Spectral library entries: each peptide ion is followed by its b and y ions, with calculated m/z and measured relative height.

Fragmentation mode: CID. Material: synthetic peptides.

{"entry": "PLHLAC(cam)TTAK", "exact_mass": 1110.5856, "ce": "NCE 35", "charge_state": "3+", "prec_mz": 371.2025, "peaks": {"109.579": [9, "y(2)++"], "147.113": [14, "y(1)+"], "160.102": [2, "y(3)++"], "174.605": [18, "b(3)++"], "211.144": [4, "b(2)+"], "218.150": [6, "y(2)+"], "231.147": [26, "b(4)++"], "266.666": [55, "b(5)++"], "290.642": [14, "y(5)++"], "319.198": [17, "y(3)+"], "326.160": [18, "y(6)++"], "346.681": [21, "b(6)++"], "348.203": [61, "b(3)+"], "382.702": [13, "y(7)++"], "397.205": [4, "b(7)++"], "420.245": [44, "y(4)+"], "447.729": [6, "b(8)++"], "451.232": [14, "y(8)++"], "461.287": [39, "b(4)+"], "483.247": [3, "b(9)++"], "507.774": [45, "y(9)++"], "532.324": [18, "b(5)+"], "580.276": [100, "y(5)+"], "651.313": [26, "y(6)+"], "692.355": [4, "b(6)+"], "764.397": [5, "y(7)+"], "793.403": [1, "b(7)+"]}}

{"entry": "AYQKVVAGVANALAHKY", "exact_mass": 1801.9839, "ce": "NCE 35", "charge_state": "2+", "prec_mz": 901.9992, "peaks": {"310.176": [6, "y(2)+"], "363.166": [7, "b(3)+"], "447.235": [11, "y(3)+"], "491.261": [8, "b(4)+"], "518.272": [11, "y(4)+"], "522.285": [1, "y(10)++"], "586.825": [1, "b(12)++"], "590.330": [38, "b(5)+"], "607.338": [2, "y(12)++"], "631.356": [7, "y(5)+"], "656.872": [1, "y(13)++"], "689.398": [32, "b(6)+"], "702.393": [6, "y(6)+"], "720.920": [19, "y(14)++"], "747.415": [14, "b(15)++"], "760.435": [35, "b(7)+"], "784.949": [10, "y(15)++"], "811.462": [100, "b(16)++"], "816.436": [16, "y(7)+"], "817.457": [14, "b(8)+"], "866.481": [5, "y(16)++"], "887.473": [22, "y(8)+"], "916.525": [15, "b(9)+"], "986.542": [11, "y(9)+"], "987.562": [17, "b(10)+"], "1043.563": [61, "y(10)+"], "1101.605": [5, "b(11)+"], "1114.600": [61, "y(11)+"], "1172.642": [5, "b(12)+"], "1213.669": [66, "y(12)+"], "1285.726": [11, "b(13)+"], "1312.737": [26, "y(13)+"], "1356.763": [14, "b(14)+"], "1440.832": [5, "y(14)+"], "1493.822": [11, "b(15)+"]}}

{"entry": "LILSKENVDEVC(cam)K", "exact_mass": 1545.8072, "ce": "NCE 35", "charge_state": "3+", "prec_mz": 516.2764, "peaks": {"227.175": [12, "b(2)+"], "307.143": [1, "y(2)+"], "325.644": [1, "y(5)++"], "340.259": [2, "b(3)+"], "375.179": [1, "y(6)++"], "406.212": [3, "y(3)+"], "427.292": [1, "b(4)+"], "449.274": [12, "b(8)++"], "496.721": [6, "y(8)++"], "506.787": [6, "b(9)++"], "535.254": [3, "y(4)+"], "560.769": [4, "y(9)++"], "571.309": [2, "b(10)++"], "604.285": [16, "y(10)++"], "650.281": [9, "y(5)+"], "660.827": [100, "y(11)++"], "684.429": [1, "b(6)+"], "717.369": [6, "y(12)++"], "749.350": [2, "y(6)+"], "798.472": [1, "b(7)+"]}}

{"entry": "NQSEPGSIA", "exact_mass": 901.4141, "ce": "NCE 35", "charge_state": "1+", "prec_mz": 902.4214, "peaks": {"444.245": [95, "y(5)+"], "459.183": [2, "b(4)+"], "556.236": [2, "b(5)+"], "573.288": [5, "y(6)+"], "613.258": [2, "b(6)+"], "660.320": [7, "y(7)+"], "700.290": [15, "b(7)+"], "788.378": [9, "y(8)+"], "813.374": [100, "b(8)+"]}}

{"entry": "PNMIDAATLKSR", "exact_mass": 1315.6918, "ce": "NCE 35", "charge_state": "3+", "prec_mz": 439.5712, "peaks": {"175.119": [3, "y(1)+"], "195.627": [2, "y(3)++"], "212.103": [27, "b(2)+"], "252.169": [3, "y(4)++"], "262.151": [10, "y(2)+"], "302.692": [12, "y(5)++"], "338.211": [7, "y(6)++"], "343.143": [12, "b(3)+"], "373.730": [49, "y(7)++"], "390.246": [20, "y(3)+"], "431.243": [31, "y(8)++"], "456.228": [4, "b(4)+"], "487.785": [76, "y(9)++"], "503.330": [15, "y(4)+"], "528.281": [3, "b(10)++"], "553.305": [100, "y(10)++"], "571.254": [20, "b(5)+"], "571.797": [8, "b(11)++"], "604.378": [14, "y(5)+"], "610.327": [65, "y(11)++"], "642.292": [5, "b(6)+"], "675.415": [6, "y(6)+"], "713.329": [4, "b(7)+"], "746.452": [5, "y(7)+"], "814.376": [1, "b(8)+"], "861.479": [9, "y(8)+"], "974.563": [2, "y(9)+"]}}

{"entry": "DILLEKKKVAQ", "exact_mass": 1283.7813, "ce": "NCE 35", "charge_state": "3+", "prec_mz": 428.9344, "peaks": {"229.118": [6, "b(2)+"], "342.202": [2, "b(3)+"], "351.237": [9, "y(6)++"], "472.300": [9, "y(8)++"], "528.842": [100, "y(9)++"], "569.863": [4, "b(10)++"], "584.329": [1, "b(5)+"]}}

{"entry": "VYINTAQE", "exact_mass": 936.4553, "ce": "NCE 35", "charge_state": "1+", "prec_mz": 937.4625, "peaks": {"263.139": [1, "b(2)+"], "276.119": [5, "y(2)+"], "347.156": [2, "y(3)+"], "376.223": [2, "b(3)+"], "448.204": [11, "y(4)+"], "490.266": [8, "b(4)+"], "562.247": [28, "y(5)+"], "591.314": [24, "b(5)+"], "662.351": [96, "b(6)+"], "675.331": [46, "y(6)+"], "790.409": [100, "b(7)+"], "838.394": [2, "y(7)+"]}}

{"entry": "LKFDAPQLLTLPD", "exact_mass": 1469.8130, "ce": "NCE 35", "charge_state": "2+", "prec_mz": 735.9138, "peaks": {"231.098": [37, "y(2)+"], "344.182": [10, "y(3)+"], "389.255": [1, "b(3)+"], "445.229": [4, "y(4)+"], "504.282": [4, "b(4)+"], "513.803": [2, "b(9)++"], "558.313": [8, "y(5)+"], "564.327": [5, "b(10)++"], "575.319": [21, "b(5)+"], "620.869": [24, "b(11)++"], "669.395": [42, "b(12)++"], "671.397": [8, "y(6)+"], "672.372": [13, "b(6)+"], "679.372": [17, "y(12)++"], "799.456": [4, "y(7)+"], "800.430": [5, "b(7)+"], "896.509": [25, "y(8)+"], "913.514": [12, "b(8)+"], "967.546": [3, "y(9)+"], "1026.598": [22, "b(9)+"], "1082.573": [2, "y(10)+"], "1127.646": [20, "b(10)+"], "1229.641": [7, "y(11)+"], "1240.730": [100, "b(11)+"]}}

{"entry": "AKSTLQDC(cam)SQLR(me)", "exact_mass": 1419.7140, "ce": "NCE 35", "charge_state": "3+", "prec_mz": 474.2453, "peaks": {"144.089": [1, "b(3)++"], "189.135": [13, "y(1)+"], "200.139": [17, "b(2)+"], "215.642": [3, "y(3)++"], "251.155": [2, "b(5)++"], "259.158": [9, "y(4)++"], "287.171": [3, "b(3)+"], "302.219": [34, "y(2)+"], "315.184": [24, "b(6)++"], "339.174": [28, "y(5)++"], "372.698": [33, "b(7)++"], "388.219": [17, "b(4)+"], "396.687": [53, "y(6)++"], "430.277": [54, "y(3)+"], "452.713": [43, "b(8)++"], "460.716": [57, "y(7)++"], "496.229": [7, "b(9)++"], "501.303": [41, "b(5)+"], "517.309": [100, "y(4)+"], "560.259": [9, "b(10)++"], "567.782": [4, "y(9)++"], "611.298": [45, "y(10)++"], "616.801": [6, "b(11)++"], "629.362": [26, "b(6)+"], "675.346": [3, "y(11)++"], "677.340": [25, "y(5)+"], "744.389": [19, "b(7)+"], "792.367": [46, "y(6)+"], "904.419": [6, "b(8)+"], "920.425": [2, "y(7)+"], "991.451": [2, "b(9)+"]}}

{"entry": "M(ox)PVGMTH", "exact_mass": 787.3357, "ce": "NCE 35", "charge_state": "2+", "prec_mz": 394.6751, "peaks": {"156.077": [30, "y(1)+"], "245.095": [41, "b(2)+"], "257.124": [46, "y(2)+"], "272.631": [6, "y(5)++"], "321.157": [14, "y(6)++"], "344.164": [59, "b(3)+"], "388.165": [46, "y(3)+"], "445.186": [100, "y(4)+"], "532.226": [5, "b(5)+"], "544.255": [74, "y(5)+"], "633.273": [21, "b(6)+"], "641.308": [26, "y(6)+"]}}

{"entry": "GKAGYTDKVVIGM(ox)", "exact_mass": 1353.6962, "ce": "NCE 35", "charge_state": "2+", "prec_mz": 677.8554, "peaks": {"223.075": [26, "y(2)+"], "257.161": [4, "b(3)+"], "314.182": [3, "b(4)+"], "336.159": [24, "y(3)+"], "411.211": [1, "b(8)++"], "435.227": [11, "y(4)+"], "460.745": [4, "b(9)++"], "477.246": [17, "b(5)+"], "510.280": [13, "b(10)++"], "521.268": [1, "y(9)++"], "534.296": [5, "y(5)+"], "549.779": [2, "y(10)++"], "566.822": [47, "b(11)++"], "578.293": [10, "b(6)+"], "585.297": [3, "y(11)++"], "595.332": [19, "b(12)++"], "649.345": [12, "y(12)++"], "662.391": [12, "y(6)+"], "693.320": [14, "b(7)+"], "777.417": [15, "y(7)+"], "821.415": [11, "b(8)+"], "878.465": [45, "y(8)+"], "920.484": [25, "b(9)+"], "1019.552": [100, "b(10)+"], "1041.529": [10, "y(9)+"], "1098.550": [21, "y(10)+"], "1132.636": [93, "b(11)+"], "1169.587": [39, "y(11)+"], "1189.658": [22, "b(12)+"]}}

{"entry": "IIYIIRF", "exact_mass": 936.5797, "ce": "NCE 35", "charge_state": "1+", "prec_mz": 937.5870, "peaks": {"322.187": [4, "y(2)+"], "390.239": [89, "b(3)+"], "435.271": [5, "y(3)+"], "503.323": [67, "b(4)+"], "548.355": [9, "y(4)+"], "616.407": [16, "b(5)+"], "711.419": [17, "y(5)+"], "772.508": [100, "b(6)+"], "824.503": [21, "y(6)+"]}}